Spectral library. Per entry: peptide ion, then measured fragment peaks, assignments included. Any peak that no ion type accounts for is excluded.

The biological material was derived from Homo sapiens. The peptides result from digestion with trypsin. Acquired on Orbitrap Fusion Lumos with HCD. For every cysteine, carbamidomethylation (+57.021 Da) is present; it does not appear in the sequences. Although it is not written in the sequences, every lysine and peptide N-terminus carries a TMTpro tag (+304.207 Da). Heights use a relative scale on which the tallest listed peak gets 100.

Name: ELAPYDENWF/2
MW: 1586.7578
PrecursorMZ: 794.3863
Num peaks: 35
120.08 3 F immonium
159.09 70 W immonium
217.08 4 int DE-28
226.08 2 int EN-18
233.13 8 int PY-28
244.09 2 int EN
245.08 7 int DE
261.12 5 int PY
273.13 8 int NW-28
279.10 1 int YD
301.13 3 int NW
305.21 2 cleaved tag
352.17 5 y2
359.12 3 int DEN
376.15 23 int PYD
406.26 2 a1
434.26 22 b1
449.18 2 y3-17
505.19 8 int PYDE
519.35 3 a2
547.34 36 b2
590.38 8 a3
600.37 2 b3-18
618.38 100 b3
619.24 6 int PYDEN
715.43 2 b4
805.31 2 int PYDENW
850.50 4 a5
878.49 9 b5
879.50 10 b5 M+1
993.52 14 b6
994.52 16 b6 M+1
1122.56 6 b7
1208.61 2 a8
1236.61 10 b8
Probability correct: 99%

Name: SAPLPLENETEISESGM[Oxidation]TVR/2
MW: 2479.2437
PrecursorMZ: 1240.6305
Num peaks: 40
175.12 16 y1
274.19 10 y2
305.21 16 cleaved tag
358.21 6 y3-17
364.25 8 a1
392.25 58 b1
435.29 20 a2
445.27 15 b2-18
463.28 100 b2
560.34 15 b3
602.33 17 y6-64
645.43 37 a4
666.32 6 y6
673.42 88 b4
818.40 9 y8-64
855.56 8 a6
882.40 7 y8
883.40 8 y8 M+1
883.56 13 b6
931.48 7 y9-64
932.49 8 y9-64 M+1
995.48 7 y9
1012.60 13 b7
1013.60 13 b7 M+1
1126.64 6 b8
1161.57 7 y11-64
1208.63 26 p-64^2+
1225.57 8 y11
1255.68 7 b9
1404.66 16 y13-64
1405.66 17 y13-64 M+1
1485.77 9 b11
1486.78 12 b11 M+1
1533.70 6 y14-64
1598.86 8 b12
1599.87 10 b12 M+1
1743.84 31 y16-64
1807.84 15 y16
1808.84 30 y16 M+1
1953.97 13 y18-64
Probability correct: 99%

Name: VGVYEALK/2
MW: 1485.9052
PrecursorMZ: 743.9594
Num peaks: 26
136.08 4 Y immonium
293.11 5 int YE
305.21 42 cleaved tag
364.15 4 int YEA
376.29 34 a1
404.28 100 b1
451.32 97 y1
461.30 49 b2
532.38 26 a3
560.37 75 b3
564.40 46 y2
635.44 55 y3
695.44 9 a4
723.44 41 b4
734.95 9 p-18^2+
746.47 5 y4-18
764.48 34 y4
824.48 8 a5
852.48 72 b5
895.52 6 a6
923.51 78 b6
927.54 69 y5
1008.60 11 y6-18
1026.61 12 y6
1036.60 67 b7
1083.64 91 y7
Probability correct: 99%